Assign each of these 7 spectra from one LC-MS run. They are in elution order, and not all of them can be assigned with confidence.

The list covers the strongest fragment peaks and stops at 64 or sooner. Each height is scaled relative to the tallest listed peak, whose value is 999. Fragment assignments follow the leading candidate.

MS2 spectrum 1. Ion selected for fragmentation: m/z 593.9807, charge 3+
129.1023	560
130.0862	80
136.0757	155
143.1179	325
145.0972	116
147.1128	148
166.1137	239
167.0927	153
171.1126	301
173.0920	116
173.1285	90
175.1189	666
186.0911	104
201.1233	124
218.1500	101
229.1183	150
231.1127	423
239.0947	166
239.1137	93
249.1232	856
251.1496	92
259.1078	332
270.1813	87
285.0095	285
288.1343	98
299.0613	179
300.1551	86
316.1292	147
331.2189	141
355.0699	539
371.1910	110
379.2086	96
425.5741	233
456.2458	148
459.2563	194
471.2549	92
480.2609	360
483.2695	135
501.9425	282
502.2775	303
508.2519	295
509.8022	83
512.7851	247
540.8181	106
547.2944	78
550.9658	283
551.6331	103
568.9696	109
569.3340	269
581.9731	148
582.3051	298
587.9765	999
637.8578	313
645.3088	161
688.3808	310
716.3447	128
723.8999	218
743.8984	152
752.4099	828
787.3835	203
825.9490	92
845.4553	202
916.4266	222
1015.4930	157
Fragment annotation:
175.1189  y1+ +R
331.2189  y2+ +R
166.1137  y2++
547.2944  y4+ +SE
371.1910  y5++ +H[Carbamidomethyl]
456.2458  y7++ +IG
512.7851  y8++ +I
637.8578  y10++ +HI
688.3808  y11++ +T
723.8999  y12++ +A
752.4099  y13++ +G
501.9425  y13+++
825.9490  y14++ +F
550.9658  y14+++
743.8984  y13-NH3++
259.1078  b2-H2O+
316.1292  b3-H2O+
249.1232  a2+
587.9765  precursor-H2O+++
143.1179  int(IG-CO)
145.0972  int(AT-CO)
171.1126  int(IG)
173.0920  int(AT)
239.1137  int(TH)
251.1496  int(HI)
502.2775  y13+++ iso1
Match: EFGATHIIIGH[Carbamidomethyl]SERR
Posterior probability: 70%
Precursor neutral mass: 1778.920 Da

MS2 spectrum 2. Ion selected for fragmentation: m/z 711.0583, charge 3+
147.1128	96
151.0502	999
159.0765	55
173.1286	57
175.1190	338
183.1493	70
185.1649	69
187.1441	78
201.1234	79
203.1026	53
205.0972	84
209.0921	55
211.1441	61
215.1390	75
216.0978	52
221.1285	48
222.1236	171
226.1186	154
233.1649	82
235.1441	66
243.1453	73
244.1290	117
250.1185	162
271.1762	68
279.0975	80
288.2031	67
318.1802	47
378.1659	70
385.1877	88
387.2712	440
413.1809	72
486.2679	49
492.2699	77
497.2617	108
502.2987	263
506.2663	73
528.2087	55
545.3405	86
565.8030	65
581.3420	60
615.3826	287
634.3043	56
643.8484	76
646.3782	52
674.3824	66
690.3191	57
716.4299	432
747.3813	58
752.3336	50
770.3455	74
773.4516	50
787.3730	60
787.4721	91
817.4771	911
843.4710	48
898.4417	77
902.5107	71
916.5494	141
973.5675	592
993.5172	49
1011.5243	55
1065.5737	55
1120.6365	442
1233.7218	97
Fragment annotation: no assignments
Match: no peptide assigned
Precursor neutral mass: 2130.153 Da

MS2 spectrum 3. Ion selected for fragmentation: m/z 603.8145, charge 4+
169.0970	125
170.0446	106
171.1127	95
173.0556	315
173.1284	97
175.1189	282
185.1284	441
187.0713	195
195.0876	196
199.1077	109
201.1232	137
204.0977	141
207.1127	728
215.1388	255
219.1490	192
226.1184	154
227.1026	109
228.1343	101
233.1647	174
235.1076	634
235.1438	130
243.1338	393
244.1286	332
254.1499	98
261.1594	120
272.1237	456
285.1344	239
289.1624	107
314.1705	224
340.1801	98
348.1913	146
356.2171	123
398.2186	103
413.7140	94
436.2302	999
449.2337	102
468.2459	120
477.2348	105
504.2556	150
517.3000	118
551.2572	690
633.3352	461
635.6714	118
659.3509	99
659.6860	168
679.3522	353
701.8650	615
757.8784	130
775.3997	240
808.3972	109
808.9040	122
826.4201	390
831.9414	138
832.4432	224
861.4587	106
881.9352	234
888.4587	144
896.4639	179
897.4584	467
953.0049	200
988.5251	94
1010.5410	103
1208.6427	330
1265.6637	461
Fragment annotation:
175.1189  y1+ +R
289.1624  y3+ +GG
436.2302  y4+ +F
551.2572  y5+ +D
679.3522  y6+ +K
340.1801  y6++
826.4201  y7+ +F
413.7140  y7++
897.4584  y8+ +A
449.2337  y8++
1010.5410  y9+ +L
1208.6427  y11+ +PT
1265.6637  y12+ +G
633.3352  y12++
701.8650  y13++ +H
468.2459  y13+++
775.3997  y14++ +F
831.9414  y15++ +L
896.4639  y16++ +E
953.0049  y17++ +L
635.6714  y17+++
988.5251  y18++ +A
659.3509  y18+++
173.0556  b2+ +DG
272.1237  b3+ +V
244.1286  a3+
171.1127  int(PT-CO)
185.1284  int(AL)
195.0876  int(HG)
199.1077  int(PT)
207.1127  int(YA-CO)
215.1388  int(TL)
233.1647  int(LF-CO)
235.1076  int(YA)
243.1338  int(LE)
261.1594  int(LF)
285.1344  int(FH)
314.1705  int(ALE)
348.1913  int(YAL)
356.2171  int(LEL)
398.2186  int(LFH)
477.2348  int(YALE)
659.6860  y18+++ iso1
832.4432  y15++ iso1
Match: DGVYALELFHGPTLAFKDFGGR via the M+2 peak
Posterior probability: 99%
Mods: none | Protein: Threonine synthase (thrC, B6EKY6) | Residues: 89-110 | Precursor neutral mass: 2411.229 Da (M+2 peak)

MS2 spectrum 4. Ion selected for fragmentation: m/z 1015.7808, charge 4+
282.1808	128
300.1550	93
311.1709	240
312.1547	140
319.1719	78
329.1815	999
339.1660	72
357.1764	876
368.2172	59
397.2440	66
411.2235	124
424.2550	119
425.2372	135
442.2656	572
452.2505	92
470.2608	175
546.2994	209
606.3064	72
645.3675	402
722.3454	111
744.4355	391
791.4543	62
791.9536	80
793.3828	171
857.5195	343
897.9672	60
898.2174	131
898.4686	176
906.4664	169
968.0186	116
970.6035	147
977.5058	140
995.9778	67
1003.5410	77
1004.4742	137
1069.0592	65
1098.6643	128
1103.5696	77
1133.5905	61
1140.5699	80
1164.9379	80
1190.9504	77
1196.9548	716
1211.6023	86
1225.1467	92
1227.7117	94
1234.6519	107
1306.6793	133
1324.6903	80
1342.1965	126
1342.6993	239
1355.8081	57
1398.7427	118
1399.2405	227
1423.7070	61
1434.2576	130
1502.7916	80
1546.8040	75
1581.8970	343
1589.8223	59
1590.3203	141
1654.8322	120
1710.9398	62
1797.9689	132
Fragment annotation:
319.1719  y3+ +SGR
546.2994  y5+ +NL
645.3675  y6+ +V
744.4355  y7+ +V
857.5195  y8+ +L
970.6035  y9+ +L
1098.6643  y10+ +Q
1227.7117  y11+ +E
1355.8081  y12+ +K
1581.8970  y14+ +PE
791.4543  y14++
1710.9398  y15+ +E
1797.9689  y16+ +S
968.0186  y17++ +H
1003.5410  y18++ +A
1069.0592  y19++ +M
1225.1467  y22++ +ALQ
1306.6793  y23++ +Y
1342.1965  y24++ +A
1398.7427  y25++ +L
1434.2576  y26++ +A
1502.7916  y27++ +H
1589.8223  y29++ +SS
1196.9548  y33+++
1234.6519  y34+++ +I
357.1764  b4+
470.2608  b5+ +I
339.1660  b4-H2O+
452.2505  b5-H2O+
329.1815  a4+
442.2656  a5+
282.1808  int(IPA)
300.1550  int(EGI)
411.2235  int(PALE)
791.9536  y14++ iso1
1342.6993  y24++ iso1
1399.2405  y25++ iso1
1590.3203  y29++ iso1
Match: GEGIIPALESSHALAYALQMAHSEPEKEQLLVVNLSGR via the M+2 peak
Posterior probability: 99%
Mods: none | Protein: Tryptophan synthase beta chain (trpB, B6EJA3) | Residues: 341-378 | Precursor neutral mass: 4059.094 Da (M+2 peak)

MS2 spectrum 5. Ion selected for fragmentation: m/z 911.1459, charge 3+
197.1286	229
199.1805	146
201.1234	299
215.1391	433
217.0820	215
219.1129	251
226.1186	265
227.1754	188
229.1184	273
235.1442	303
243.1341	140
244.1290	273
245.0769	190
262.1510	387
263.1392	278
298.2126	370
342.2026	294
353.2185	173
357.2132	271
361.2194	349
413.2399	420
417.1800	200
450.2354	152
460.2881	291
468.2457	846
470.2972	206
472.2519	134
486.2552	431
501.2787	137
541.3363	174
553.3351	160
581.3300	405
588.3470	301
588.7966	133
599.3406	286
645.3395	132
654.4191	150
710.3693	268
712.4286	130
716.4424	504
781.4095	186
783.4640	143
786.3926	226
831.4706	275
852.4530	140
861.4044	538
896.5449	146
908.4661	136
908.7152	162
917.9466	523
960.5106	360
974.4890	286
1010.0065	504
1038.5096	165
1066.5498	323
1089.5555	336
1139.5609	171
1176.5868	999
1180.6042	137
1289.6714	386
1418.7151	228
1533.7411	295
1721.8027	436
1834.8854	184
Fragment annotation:
262.1510  y2+ +SR
361.2194  y3+ +V
460.2881  y4+ +V
588.3470  y5+ +Q
716.4424  y6+ +K
831.4706  y7+ +D
960.5106  y8+ +E
1089.5555  y9+ +E
1176.5868  y10+ +S
588.7966  y10++
1289.6714  y11+ +L
645.3395  y11++
1418.7151  y12+ +E
1533.7411  y13+ +D
1721.8027  y15+ +GM
861.4044  y15++
1834.8854  y16+ +L
917.9466  y16++
974.4890  y17++ +I
1010.0065  y18++ +A
1066.5498  y19++ +I
1180.6042  y21++ +DI
243.1341  b2+ +EL
486.2552  b4+ +KD
599.3406  b5+ +I
712.4286  b6+ +I
783.4640  b7+ +A
896.5449  b8+ +I
353.2185  b3-H2O+
468.2457  b4-H2O+
581.3300  b5-H2O+
215.1391  a2+
199.1805  int(II-CO)
201.1234  int(LS)
217.0820  int(SE)
227.1754  int(II)
229.1184  int(DI)
244.1290  int(KD)
245.0769  int(DE)
298.2126  int(IIA)
342.2026  int(DII)
357.2132  int(LKD)
413.2399  int(DIIA)
417.1800  int(LGMD)
470.2972  int(LKDI)
Match: ELKDIIAILGMDELSEEDKQVVSR via the M+1 peak
Posterior probability: 99%
Mods: none | Protein: ATP synthase subunit beta (atpD, B6EHG4) | Residues: 377-400 | Precursor neutral mass: 2730.416 Da (M+1 peak)

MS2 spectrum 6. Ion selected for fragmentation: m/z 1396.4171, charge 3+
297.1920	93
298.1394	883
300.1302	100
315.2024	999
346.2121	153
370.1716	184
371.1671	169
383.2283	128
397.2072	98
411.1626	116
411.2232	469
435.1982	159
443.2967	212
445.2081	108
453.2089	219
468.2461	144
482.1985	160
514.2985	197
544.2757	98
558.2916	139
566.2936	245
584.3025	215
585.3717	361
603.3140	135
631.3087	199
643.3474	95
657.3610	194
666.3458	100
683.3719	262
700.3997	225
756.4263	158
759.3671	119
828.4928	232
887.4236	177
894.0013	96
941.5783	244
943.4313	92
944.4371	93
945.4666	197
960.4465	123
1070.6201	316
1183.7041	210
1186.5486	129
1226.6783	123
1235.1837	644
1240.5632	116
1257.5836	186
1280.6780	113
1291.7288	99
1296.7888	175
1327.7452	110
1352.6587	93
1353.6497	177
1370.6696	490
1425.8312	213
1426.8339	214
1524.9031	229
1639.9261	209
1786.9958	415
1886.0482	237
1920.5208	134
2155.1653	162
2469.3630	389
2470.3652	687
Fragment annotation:
315.2024  y3+ +PAK
443.2967  y4+ +K
585.3717  y6+ +AA
700.3997  y7+ +D
828.4928  y8+ +K
941.5783  y9+ +I
1070.6201  y10+ +E
1183.7041  y11+ +L
1296.7888  y12+ +L
1425.8312  y13+ +E
1524.9031  y14+ +V
1639.9261  y15+ +D
1786.9958  y16+ +F
894.0013  y16++
1886.0482  y17+ +V
2469.3630  y23+
1235.1837  y23++
1291.7288  y24++ +I
346.2121  b3+ +FVV
514.2985  b5+ +PA
643.3474  b6+ +E
756.4263  b7+ +L
297.1920  y3-H2O+
683.3719  y7-NH3+
1226.6783  y23-NH3++
298.1394  int(PAE)
300.1302  int(QGN)
370.1716  int(PANS)
371.1671  int(AQGN)
397.2072  int(VPAE)
411.2232  int(PAEL)
468.2461  int(PAELG)
584.3025  int(PANSTL)
631.3087  int(PAELGY)
1426.8339  y13+ iso1
2470.3652  y23+ iso1
Match: FVVPAELGYGAQGNQAIPANSTLVFDVELLEIKDAAKPAK via the M+3 peak
Posterior probability: 65%
Runners-up: FVVPAELGYGAQGN[Deamidated]QAIPANSTLVFDVELLEIKDAAKPAK via the M+2 peak, probability 20%; FVVPAELGYGAQGNQ[Deamidated]AIPANSTLVFDVELLEIKDAAKPAK via the M+2 peak, probability 5%; FVVPAELGYGAQ[Deamidated]GNQAIPANSTLVFDVELLEIKDAAKPAK via the M+2 peak, probability 5%
Either deamidation, or the instrument picked a heavier isotope.
Protein: Peptidyl-prolyl cis-trans isomerase (fkpA, B6EPR0) | Residues: 225-264 | Precursor neutral mass: 4186.229 Da (M+3 peak)

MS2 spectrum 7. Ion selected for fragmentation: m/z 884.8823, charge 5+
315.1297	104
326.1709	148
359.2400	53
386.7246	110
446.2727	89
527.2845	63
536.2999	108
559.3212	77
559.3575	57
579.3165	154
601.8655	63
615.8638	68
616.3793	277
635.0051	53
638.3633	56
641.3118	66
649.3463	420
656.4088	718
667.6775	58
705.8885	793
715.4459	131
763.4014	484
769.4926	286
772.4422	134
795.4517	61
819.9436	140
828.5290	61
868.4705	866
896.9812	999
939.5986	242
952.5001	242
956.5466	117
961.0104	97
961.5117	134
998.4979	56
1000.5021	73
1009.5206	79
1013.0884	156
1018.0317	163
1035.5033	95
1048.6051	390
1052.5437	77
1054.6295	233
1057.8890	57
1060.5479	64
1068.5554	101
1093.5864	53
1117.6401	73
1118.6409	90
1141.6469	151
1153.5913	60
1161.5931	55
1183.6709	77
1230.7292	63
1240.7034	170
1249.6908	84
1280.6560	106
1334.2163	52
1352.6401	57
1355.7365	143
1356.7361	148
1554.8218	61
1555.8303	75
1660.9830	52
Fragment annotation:
772.4422  y6+
386.7246  y6++
536.2999  y9++ +LAD
649.3463  y11++ +PE
705.8885  y12++ +L
763.4014  y13++ +D
819.9436  y14++ +I
868.4705  y15++ +P
579.3165  y15+++
896.9812  y16++ +G
961.0104  y17++ +Q
1018.0317  y18++ +N
1068.5554  y19++ +T
1161.5931  y20++ +W
1117.6401  b11+
559.3212  b11++
1230.7292  b12+ +I
615.8638  b12++
1660.9830  b16+
956.5466  b18++ +HN
1013.0884  b19++ +I
1048.6051  b20++ +A
1141.6469  b21++ +W
1280.6560  y11-NH3+
952.5001  y17-NH3++
1009.5206  y18-NH3++
326.1709  int(PID)
961.5117  y17++ iso1
1118.6409  b11+ iso1
Match: LVKPHGTVLDGIFGLLHNIAWTNQGPIDLPELADRQIEAR via the M+3 peak
Posterior probability: 90%
Mods: none | Protein: 2,3,4,5-tetrahydropyridine-2,6-dicarboxylate N-succinyltransferase (dapD, B6EGE4) | Residues: 123-162 | Precursor neutral mass: 4419.375 Da (M+3 peak)

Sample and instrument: Species sampled: Aliivibrio salmonicida LFI1238. Recorded for this sample: strain: LFI1238; medium: minimal medium with 1% beta-chitin as sole carbon source; time: mid-exponential phase. Digested with trypsin. Mass spectrometer Q Exactive, fragmentation HCD.